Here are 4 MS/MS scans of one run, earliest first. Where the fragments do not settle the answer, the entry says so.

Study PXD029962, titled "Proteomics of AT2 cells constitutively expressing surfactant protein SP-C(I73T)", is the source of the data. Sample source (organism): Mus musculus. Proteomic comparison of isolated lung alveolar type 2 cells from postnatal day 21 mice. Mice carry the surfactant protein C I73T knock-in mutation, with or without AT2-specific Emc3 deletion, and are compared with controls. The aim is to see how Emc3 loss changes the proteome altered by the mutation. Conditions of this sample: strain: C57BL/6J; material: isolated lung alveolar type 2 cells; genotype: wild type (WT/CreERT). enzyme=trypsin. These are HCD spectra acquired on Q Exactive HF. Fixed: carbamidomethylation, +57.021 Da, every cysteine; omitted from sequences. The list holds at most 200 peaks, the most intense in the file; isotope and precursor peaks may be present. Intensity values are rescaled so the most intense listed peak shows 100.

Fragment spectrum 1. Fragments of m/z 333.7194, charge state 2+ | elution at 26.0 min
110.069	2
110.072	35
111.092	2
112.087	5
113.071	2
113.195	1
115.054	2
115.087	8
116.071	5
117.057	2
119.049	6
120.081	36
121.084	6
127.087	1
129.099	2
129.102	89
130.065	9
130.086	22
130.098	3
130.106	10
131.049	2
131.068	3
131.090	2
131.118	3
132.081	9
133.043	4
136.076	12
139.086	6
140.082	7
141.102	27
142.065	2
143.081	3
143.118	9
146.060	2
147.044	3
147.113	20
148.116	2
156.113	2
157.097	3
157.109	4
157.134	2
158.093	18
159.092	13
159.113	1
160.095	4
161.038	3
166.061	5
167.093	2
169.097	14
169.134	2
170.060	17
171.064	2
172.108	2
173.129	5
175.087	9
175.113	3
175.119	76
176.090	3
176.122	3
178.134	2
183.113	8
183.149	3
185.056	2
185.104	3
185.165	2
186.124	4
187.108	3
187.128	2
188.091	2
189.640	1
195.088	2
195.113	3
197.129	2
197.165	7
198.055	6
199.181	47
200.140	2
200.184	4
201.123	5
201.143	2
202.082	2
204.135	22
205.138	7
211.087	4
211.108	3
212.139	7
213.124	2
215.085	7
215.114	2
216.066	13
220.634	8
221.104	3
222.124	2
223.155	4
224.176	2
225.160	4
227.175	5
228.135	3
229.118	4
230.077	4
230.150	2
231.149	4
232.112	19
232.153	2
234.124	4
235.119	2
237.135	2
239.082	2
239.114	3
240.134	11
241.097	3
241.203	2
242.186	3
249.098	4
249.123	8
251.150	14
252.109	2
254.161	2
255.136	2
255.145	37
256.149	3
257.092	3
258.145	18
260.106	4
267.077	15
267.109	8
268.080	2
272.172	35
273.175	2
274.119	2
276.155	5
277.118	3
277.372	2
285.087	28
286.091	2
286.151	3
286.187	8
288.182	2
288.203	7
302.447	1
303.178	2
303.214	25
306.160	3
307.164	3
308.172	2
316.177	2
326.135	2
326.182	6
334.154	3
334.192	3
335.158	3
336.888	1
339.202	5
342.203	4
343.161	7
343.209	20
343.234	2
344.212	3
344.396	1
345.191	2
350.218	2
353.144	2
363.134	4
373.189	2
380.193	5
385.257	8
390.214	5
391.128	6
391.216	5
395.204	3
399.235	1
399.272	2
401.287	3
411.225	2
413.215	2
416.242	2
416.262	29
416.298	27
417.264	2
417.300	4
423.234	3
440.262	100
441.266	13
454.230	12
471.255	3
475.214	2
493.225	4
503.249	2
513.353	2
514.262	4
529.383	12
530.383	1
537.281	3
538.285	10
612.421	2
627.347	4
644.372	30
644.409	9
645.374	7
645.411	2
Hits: no confident match
Observed mass: 665.424 Da

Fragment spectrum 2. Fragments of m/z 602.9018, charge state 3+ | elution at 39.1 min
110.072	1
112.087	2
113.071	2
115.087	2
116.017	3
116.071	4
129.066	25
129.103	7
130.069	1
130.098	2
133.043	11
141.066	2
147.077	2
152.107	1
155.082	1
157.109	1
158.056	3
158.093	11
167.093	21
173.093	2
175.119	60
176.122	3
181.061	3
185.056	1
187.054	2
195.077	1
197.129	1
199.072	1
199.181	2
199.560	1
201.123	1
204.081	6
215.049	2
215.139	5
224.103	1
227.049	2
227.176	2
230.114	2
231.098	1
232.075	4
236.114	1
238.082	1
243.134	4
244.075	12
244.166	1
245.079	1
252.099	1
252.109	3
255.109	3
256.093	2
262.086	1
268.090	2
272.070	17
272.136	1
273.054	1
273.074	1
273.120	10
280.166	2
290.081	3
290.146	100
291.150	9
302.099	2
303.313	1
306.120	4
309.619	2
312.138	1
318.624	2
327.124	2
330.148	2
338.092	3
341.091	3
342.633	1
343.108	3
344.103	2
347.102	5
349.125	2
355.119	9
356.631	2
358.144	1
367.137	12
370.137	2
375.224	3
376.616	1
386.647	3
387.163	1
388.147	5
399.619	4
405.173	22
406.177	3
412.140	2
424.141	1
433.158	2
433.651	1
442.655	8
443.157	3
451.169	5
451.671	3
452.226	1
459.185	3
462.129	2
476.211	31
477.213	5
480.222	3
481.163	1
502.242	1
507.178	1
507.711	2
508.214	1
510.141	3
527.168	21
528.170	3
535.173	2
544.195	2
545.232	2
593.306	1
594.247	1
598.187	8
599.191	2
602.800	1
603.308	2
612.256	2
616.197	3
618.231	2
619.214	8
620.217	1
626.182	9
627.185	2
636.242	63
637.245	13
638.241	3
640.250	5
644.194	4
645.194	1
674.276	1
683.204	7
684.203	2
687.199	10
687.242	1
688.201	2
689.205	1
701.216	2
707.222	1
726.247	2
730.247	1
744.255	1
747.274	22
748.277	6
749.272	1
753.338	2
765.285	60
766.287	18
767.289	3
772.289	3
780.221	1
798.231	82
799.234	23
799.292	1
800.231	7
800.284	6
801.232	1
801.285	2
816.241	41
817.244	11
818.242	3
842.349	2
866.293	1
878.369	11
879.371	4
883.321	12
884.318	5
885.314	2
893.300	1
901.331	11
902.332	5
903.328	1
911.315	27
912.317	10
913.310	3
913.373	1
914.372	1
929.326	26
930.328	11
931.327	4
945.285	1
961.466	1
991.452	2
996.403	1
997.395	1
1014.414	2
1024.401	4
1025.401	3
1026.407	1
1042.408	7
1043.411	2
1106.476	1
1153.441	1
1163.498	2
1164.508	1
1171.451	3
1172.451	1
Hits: no peptide assigned
Observed mass: 1805.684 Da

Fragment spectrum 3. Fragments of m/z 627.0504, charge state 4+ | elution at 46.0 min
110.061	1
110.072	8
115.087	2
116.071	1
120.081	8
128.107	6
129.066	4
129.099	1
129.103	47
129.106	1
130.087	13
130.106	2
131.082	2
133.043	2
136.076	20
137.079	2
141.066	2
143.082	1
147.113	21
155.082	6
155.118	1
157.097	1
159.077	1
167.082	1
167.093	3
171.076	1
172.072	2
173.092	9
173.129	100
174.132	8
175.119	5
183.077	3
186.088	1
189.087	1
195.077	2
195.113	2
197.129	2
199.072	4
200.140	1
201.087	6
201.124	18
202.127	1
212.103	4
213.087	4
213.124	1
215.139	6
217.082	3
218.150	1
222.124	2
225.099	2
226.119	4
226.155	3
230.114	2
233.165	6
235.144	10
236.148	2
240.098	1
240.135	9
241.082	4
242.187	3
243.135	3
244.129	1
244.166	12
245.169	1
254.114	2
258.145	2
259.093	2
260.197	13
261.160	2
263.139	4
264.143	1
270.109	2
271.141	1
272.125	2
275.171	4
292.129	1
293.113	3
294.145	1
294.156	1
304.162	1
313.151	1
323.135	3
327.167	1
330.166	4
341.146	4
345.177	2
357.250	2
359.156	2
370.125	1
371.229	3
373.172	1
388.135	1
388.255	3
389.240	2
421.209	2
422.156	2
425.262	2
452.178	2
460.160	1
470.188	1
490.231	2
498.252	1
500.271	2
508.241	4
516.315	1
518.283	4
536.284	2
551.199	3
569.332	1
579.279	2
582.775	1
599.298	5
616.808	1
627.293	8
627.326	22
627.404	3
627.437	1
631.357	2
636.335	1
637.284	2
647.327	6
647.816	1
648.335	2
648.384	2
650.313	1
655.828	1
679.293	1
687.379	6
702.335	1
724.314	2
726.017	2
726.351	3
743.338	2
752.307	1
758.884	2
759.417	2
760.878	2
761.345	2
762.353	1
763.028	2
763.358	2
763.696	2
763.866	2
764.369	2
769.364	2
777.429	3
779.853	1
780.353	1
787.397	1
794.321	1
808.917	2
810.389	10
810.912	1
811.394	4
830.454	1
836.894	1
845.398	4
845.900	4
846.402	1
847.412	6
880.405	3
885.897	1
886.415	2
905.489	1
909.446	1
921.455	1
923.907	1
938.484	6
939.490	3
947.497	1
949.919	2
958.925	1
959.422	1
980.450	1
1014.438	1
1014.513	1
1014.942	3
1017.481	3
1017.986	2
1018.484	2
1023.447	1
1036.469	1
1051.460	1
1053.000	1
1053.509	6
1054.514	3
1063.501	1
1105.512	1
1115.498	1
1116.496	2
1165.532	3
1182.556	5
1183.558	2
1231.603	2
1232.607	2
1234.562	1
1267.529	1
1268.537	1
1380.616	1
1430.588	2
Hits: not identified
Observed mass: 2504.172 Da

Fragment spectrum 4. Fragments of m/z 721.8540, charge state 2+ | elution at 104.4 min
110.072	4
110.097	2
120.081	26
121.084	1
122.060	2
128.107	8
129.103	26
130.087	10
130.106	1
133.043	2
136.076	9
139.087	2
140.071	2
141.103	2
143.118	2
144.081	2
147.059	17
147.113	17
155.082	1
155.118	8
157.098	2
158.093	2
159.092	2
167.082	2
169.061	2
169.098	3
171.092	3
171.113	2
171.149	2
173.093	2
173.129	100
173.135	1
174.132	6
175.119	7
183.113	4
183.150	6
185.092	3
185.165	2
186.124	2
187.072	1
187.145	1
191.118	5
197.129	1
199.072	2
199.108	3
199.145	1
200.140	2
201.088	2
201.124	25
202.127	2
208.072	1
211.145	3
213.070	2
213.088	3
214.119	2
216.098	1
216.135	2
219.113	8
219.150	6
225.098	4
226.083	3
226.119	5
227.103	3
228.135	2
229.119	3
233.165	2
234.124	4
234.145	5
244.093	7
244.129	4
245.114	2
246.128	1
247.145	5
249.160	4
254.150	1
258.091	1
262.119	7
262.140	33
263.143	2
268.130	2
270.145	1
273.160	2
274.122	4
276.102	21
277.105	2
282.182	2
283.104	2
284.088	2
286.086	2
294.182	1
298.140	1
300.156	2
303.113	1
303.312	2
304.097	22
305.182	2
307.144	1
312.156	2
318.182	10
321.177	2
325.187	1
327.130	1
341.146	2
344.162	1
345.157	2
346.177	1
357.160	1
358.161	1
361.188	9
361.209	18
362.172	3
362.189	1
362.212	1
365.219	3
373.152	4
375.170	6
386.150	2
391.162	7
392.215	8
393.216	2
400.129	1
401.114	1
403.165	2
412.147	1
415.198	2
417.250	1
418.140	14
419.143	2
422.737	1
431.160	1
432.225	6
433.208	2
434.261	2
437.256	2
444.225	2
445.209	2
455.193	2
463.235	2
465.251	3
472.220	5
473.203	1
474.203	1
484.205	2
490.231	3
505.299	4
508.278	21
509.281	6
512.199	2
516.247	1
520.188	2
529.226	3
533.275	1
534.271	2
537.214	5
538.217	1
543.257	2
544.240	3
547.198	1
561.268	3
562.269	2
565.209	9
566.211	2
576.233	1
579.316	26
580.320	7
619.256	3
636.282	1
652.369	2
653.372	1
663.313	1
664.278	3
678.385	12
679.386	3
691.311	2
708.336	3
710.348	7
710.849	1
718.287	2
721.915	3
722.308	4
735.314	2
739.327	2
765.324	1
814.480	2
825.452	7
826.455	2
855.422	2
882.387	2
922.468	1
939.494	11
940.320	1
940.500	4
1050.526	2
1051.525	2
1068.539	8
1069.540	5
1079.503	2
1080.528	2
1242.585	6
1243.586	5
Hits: unknown
Observed mass: 1441.693 Da